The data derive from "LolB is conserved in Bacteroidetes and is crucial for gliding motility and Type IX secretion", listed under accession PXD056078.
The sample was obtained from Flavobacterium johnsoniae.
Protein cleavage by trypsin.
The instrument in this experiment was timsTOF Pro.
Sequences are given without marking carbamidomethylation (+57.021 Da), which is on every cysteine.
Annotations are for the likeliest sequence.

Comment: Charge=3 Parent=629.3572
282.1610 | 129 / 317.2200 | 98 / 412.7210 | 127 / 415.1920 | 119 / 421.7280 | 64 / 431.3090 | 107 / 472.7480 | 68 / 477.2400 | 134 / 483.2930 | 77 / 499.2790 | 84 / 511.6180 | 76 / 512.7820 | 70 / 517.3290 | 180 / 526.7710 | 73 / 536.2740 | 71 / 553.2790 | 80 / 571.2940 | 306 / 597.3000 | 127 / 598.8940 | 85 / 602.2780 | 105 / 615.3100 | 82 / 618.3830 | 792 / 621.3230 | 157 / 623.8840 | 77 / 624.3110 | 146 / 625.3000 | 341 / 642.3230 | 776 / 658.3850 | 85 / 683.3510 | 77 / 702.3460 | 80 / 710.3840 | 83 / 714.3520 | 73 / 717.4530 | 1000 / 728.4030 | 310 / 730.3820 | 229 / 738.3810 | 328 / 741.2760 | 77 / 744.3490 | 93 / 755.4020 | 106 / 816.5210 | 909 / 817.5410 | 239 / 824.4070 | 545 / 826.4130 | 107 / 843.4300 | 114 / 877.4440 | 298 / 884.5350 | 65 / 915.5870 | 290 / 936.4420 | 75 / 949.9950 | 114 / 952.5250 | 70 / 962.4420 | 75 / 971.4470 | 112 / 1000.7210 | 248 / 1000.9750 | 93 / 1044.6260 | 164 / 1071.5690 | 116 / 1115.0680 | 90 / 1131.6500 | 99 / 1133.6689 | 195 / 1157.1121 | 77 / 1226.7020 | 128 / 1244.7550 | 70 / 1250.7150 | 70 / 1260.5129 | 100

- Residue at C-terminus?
  Lysine (K).

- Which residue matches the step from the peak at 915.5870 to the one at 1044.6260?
  Observed difference: 129.0390. Matching residue: glutamate (E). Residue mass: 129.0426.

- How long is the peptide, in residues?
  Residues: 19.

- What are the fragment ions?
  317.2200 (y3+ +GIK), 517.3290 (y5+ +SL), 618.3830 (y6+ +T), 717.4530 (y7+ +V), 816.5210 (y8+ +V), 915.5870 (y9+ +V), 1044.6260 (y10+ +E), 1131.6500 (y11+ +S), 1244.7550 (y12+ +L), 658.3850 (y13++ +A), 571.2940 (b6+), 642.3230 (b7+ +A), 755.4020 (b8+ +L), 553.2790 (b6-H2O+), 624.3110 (b7-H2O+), 625.3000 (b7-NH3+), 738.3810 (b8-NH3+)

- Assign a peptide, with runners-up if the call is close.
  QVAASNALSEVVVTSLGIK [firm]

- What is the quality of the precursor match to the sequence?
  The calculated m/z is 629.3580, so the error is -1.2 ppm.

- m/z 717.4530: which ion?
  m/z: 717.4530 | Ion: y7+ | Description: the last 7 residues (VTSLGIK), charge 1+

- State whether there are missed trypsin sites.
  No.

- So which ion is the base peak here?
  What appears at m/z 717.4530 is y7+, namely the last 7 residues (VTSLGIK), charge 1+.